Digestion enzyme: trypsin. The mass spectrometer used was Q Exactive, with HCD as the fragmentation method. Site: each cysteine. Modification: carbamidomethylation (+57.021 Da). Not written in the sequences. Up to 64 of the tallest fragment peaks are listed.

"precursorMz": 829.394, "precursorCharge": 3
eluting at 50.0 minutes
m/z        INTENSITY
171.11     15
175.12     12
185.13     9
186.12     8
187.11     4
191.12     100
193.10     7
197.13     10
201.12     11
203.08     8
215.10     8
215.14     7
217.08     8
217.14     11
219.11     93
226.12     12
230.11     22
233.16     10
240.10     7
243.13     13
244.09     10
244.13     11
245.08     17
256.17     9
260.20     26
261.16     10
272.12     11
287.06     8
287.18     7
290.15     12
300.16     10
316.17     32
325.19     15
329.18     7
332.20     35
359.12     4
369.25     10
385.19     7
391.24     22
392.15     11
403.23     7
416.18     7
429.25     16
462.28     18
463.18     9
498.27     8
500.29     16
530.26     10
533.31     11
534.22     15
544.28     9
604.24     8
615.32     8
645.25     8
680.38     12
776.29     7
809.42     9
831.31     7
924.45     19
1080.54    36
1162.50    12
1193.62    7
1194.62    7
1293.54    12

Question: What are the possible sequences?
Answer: AFLADGDKDGDGMIGVDEFAAMIK
Probability correct: 0.99

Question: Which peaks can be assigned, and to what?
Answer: a2 (191.12), b2 (219.11), y10 (1080.54), b3 (332.20), y2 (260.20), y3 (391.24), y8 (924.45), y4 (462.28), int(DE) (245.08), int(IG) (171.11), y6 (680.38), b13 (1293.54), b12 (1162.50), int(FAA) (290.15), int(DEF) (392.15), int(DK) (244.13), int(GVD) (272.12), y5 (533.31), int(FL) (261.16), int(ADG) (244.09), int(LAD) (300.16), int(FL-CO) (233.16), y7 (809.42), int(LA) (185.13), int(DEFA) (463.18), int(VD) (215.10), int(AM) (203.08), int(DE-CO) (217.08), b4 (403.23), y11+i (1194.62), int(DGDK) (416.18), y11 (1193.62), int(VD-CO) (187.11), int(ADGD) (359.12)

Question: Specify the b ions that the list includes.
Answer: b2, b3, b4, b12 and b13.